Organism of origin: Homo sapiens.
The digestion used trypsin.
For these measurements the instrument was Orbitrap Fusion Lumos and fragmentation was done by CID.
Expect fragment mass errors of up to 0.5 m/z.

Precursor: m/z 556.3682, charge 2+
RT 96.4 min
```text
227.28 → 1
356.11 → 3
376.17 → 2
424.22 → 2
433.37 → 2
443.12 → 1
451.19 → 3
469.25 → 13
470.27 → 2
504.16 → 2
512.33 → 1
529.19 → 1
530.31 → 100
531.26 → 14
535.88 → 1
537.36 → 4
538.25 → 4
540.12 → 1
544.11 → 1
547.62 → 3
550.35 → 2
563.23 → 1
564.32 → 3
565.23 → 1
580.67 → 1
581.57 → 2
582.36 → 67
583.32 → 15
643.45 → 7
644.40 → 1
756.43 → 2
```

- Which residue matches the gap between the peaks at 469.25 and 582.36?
  Spacing 113.11 -> leucine or isoleucine (L/I), residue mass 113.08.

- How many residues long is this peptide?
  8 amino acid residues.

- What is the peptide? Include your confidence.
  LLELLPGK[+229.1629]
Probability: 99%

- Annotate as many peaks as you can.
  530.31 = y(3); 582.36 = b(5); 583.32 = b(5)+i; 531.26 = y(3)+i; 469.25 = b(4); 643.45 = y(4); 451.19 = b(4)-H2O; 356.11 = b(3); 564.32 = b(5)-H2O; 376.17 = y(1); 433.37 = y(2); 470.27 = b(4)+i; 644.40 = y(4)+i; 565.23 = b(5)-H2O+i

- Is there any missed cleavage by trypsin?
  Missed sites: 0.

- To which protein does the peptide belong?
  Cleavage and polyadenylation specificity factor subunit 7 (CPSF7, Q8N684), residues 141 to 148.

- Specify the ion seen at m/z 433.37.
  Assignment for m/z 433.37: y(2), i.e. the last 2 residues (GK), charge 1+.